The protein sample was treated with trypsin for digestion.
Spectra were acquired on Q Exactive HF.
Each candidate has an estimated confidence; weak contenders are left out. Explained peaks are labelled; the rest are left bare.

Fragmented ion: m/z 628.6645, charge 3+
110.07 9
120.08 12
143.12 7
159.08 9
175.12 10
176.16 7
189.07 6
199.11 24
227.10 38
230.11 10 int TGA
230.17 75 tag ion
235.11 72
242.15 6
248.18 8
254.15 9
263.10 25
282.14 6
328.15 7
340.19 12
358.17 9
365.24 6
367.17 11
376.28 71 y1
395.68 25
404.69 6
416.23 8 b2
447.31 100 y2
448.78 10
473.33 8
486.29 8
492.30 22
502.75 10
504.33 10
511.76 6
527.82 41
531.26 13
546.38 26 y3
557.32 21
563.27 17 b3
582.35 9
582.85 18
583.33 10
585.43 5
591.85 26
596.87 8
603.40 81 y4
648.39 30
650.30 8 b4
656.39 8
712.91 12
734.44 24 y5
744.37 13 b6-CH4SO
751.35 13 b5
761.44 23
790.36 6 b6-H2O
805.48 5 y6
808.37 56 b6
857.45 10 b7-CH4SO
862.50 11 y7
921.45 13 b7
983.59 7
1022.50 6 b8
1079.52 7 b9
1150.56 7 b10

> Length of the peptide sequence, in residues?
A total of 15 residues.

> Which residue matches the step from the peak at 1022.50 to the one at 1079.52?
The separation is 57.02, consistent with glycine (G) at residue mass 57.02.

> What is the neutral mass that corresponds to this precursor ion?
1882.972 Da, i.e. (m/z − 1.00728) × 3.

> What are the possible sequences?
[+229.1629]-DAM[+15.9949]STGLTGAMGVAK[+229.1629], 99%

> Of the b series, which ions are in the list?
b2, b3, b4, b5, b6, b7, b8, b9 and b10.

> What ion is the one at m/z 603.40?
Peak m/z 603.40 -> y4: the last 4 residues (GVAK), charge 1+.

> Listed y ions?
y1, y2, y3, y4, y5, y6 and y7.